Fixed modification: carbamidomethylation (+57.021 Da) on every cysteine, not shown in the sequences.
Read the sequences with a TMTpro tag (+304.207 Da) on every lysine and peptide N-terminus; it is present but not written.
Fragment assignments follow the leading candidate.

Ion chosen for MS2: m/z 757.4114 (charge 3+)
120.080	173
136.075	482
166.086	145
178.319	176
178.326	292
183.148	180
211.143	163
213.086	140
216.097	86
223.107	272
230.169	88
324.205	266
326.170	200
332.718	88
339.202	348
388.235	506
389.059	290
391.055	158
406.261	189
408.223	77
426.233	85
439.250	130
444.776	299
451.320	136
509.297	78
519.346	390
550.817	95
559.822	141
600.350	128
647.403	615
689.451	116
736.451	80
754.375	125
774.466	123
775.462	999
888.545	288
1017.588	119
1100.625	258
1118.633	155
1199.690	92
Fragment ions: {"y1": 166.086, "y6": 754.375, "b1": 406.261, "b2": 519.346, "b3": 647.403, "b4": 775.462, "b5": 888.545, "b6": 1017.588, "b7": 1118.633, "b7-H2O": 1100.625, "b8-H2O": 1199.690, "int. PL-CO": 183.148, "int. PL": 211.143, "int. QS": 216.097, "int. PLQ": 339.202, "int. PLQS": 426.233, "imm F": 120.080, "imm Y": 136.075}
Best hit: TIQQLETVLGEPLQSYF (very high, 99%)
Monoisotopic mass: 2269.2167 Da | Precursor error: -1.9 ppm | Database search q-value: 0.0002 | Protein: HEAT repeat-containing protein 1 (HEATR1, Q9H583) | Taxon: Homo sapiens | Observed mass: 2269.212 Da | Stretches of unproven order: V8-E11, P12-Y16

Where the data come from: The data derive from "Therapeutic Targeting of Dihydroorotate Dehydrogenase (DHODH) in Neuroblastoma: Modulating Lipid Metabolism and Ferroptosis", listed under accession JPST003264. Biological source: Homo sapiens. The sample: strain: SK-N-BE(2)C; material: cells; medium: DMEM with 10% fetal bovine serum; mixed conditions: Regorafenib vs DMSO vehicle, DHODH shRNA knockdown vs LacZ control; fraction: fraction 7. Proteins were digested with trypsin. Data were collected with HCD fragmentation on Orbitrap Fusion Lumos.